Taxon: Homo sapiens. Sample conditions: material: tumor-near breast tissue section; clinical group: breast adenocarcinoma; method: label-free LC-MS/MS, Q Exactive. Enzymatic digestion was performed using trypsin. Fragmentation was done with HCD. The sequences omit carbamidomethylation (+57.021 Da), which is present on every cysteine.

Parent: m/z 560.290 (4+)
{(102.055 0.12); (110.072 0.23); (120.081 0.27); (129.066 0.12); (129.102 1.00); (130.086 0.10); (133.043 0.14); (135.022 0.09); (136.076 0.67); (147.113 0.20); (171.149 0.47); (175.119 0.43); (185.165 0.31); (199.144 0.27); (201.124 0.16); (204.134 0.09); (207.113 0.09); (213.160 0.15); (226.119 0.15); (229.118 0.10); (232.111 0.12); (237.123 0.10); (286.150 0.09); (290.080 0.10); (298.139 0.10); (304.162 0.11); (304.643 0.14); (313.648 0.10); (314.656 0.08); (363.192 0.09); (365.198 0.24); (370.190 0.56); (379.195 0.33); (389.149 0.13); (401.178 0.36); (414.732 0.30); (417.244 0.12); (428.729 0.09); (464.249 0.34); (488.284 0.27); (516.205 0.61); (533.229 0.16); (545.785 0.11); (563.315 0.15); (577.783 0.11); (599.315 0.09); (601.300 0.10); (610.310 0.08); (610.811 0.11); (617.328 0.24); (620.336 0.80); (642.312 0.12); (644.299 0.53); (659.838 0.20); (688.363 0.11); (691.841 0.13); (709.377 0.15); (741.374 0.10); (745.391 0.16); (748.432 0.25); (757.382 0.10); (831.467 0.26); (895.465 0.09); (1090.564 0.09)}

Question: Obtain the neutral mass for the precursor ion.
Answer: Using (m/z − 1.00728) × 4, the mass is 2237.131 Da.

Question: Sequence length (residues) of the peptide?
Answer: The peptide is 19 residues long.

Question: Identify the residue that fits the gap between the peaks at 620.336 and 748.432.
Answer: Gap of 128.096 observed, consistent with residue mass 128.095 for lysine (K).

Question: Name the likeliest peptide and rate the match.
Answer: REDDKLVVECVM[+15.9949]KGVTSTR 0.90

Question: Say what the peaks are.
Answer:
- E immonium, 102.055
- C(cam) immonium, 133.043
- y(1), 175.119
- b(2), 286.150
- b(5)-H2O++, 313.648
- b(6)-H2O++, 370.190
- b(6)++, 379.195
- int VEC, 389.149
- b(3), 401.178
- b(7)++, 428.729
- y(4), 464.249
- b(4), 516.205
- y(10)-CH4SO++, 545.785
- y(5), 563.315
- y(10)++, 577.783
- y(11)-CH4SO++, 610.310
- y(11)-CH4SO++ iso1, 610.811
- y(6), 620.336
- y(11)++, 642.312
- b(5), 644.299
- y(12)-CH4SO++, 659.838
- y(12)++, 691.841
- y(13)-CH4SO++, 709.377
- y(13)++, 741.374
- y(7), 748.432
- b(6), 757.382
- y(8)-CH4SO, 831.467
- y(8), 895.465
- y(10)-CH4SO, 1090.564

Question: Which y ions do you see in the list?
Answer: y1, y4, y5, y6, y7, y8, y10, y11, y12 and y13.